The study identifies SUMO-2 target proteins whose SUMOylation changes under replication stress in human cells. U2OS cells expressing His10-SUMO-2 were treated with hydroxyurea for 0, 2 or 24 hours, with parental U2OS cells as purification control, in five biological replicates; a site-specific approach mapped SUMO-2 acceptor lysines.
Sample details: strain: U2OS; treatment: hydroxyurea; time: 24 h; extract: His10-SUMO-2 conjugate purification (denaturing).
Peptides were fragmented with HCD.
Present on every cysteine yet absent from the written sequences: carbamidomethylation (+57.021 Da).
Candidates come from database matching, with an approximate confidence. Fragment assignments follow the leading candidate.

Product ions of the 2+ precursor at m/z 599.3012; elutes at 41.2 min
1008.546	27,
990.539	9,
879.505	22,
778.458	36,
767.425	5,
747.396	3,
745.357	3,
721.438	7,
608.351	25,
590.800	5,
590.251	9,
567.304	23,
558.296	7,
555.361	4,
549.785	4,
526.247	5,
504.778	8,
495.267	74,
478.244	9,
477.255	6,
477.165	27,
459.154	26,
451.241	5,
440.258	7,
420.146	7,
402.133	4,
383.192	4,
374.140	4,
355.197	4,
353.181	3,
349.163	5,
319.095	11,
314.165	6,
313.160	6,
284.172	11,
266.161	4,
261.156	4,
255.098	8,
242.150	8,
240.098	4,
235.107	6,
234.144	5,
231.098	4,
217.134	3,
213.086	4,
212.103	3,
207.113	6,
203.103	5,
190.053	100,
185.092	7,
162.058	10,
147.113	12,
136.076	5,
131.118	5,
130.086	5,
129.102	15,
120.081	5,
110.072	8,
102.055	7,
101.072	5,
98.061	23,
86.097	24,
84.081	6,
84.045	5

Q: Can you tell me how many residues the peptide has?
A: The peptide has 10 residues.

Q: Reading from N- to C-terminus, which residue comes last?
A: K (lysine).

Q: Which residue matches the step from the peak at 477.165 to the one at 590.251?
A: A residue mass of 113.084, that of leucine or isoleucine (L/I), matches the observed gap of 113.086.

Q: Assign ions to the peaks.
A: b1 (190.05) | y4 (495.27) | y7 (778.46) | y9 (1008.55) | b4 (477.17) | b4-H2O (459.15) | y5 (608.35) | imm(L/I) (86.10) | p-CH4SO^2 (567.30) | y8 (879.51) | y1-H2O (129.10) | y1 (147.11) | b2 (319.10) | y2 (284.17) | a1 (162.06) | y4-NH3 (478.24) | b5 (590.25) | y9-H2O (990.54) | b2-CH4SO (255.10) | imm(H) (110.07) | y9^2 (504.78) | y8^2 (440.26) | y6 (721.44) | imm(E) (102.06) | b3 (420.15) | imm(K-NH3) (84.08) | y4-H2O (477.26) | int PNH (349.16) | int ET-CO (203.10) | y1-NH3 (130.09) | b9^2 (526.25) | imm(E-H2O) (84.05) | int ET (231.10) | b3-H2O (402.13) | y2-H2O (266.16) | int ET-H2O (213.09) | int PN (212.10)

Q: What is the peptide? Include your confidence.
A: [Acetyl]-M[Oxidation]ETGLLPNHK
Assignment confidence: 99%
Alternative assignments: none in contention

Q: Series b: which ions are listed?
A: b1, b2, b3, b4, b5 and b9.

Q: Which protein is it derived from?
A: AT-rich interactive domain-containing protein 1B (ARID1B, Q8NFD5), residues 142 to 151.